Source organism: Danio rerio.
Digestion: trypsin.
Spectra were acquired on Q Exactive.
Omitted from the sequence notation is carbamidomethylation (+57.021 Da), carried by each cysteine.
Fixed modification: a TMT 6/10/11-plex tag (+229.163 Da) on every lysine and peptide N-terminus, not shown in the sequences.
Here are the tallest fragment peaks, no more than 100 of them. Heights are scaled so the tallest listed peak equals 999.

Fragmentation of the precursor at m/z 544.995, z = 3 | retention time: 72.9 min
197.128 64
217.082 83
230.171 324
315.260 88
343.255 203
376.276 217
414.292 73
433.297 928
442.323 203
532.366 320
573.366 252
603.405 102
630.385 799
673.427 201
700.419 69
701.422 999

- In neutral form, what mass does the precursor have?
  Take the m/z, subtract 1.00728, multiply what remains by 3, and you get 1631.963 Da.

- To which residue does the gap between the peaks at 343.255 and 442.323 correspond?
  Gap of 99.068 observed, consistent with residue mass 99.068 for valine (V).

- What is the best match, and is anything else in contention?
  IVMGAITDAVGK [very strong, 99%]

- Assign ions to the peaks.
  int(TD) 217.082
whole tag 230.171
a1 315.260
b1 343.255
y1 376.276
y2 433.297
b2 442.323
y3 532.366
b3 573.366
y4 603.405
b4 630.385
a5 673.427
y5-H2O 700.419
b5 701.422

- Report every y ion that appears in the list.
  y1, y2, y3 and y4.

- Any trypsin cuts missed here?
  Missed sites: 0.

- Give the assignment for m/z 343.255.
  At m/z 343.255: b1, corresponding to the first residue (I), charge 1+.

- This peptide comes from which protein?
  Hemoglobin, alpha adult 2 isoform X1 (hbaa2, A0AC58IQ12), residues 95 to 106.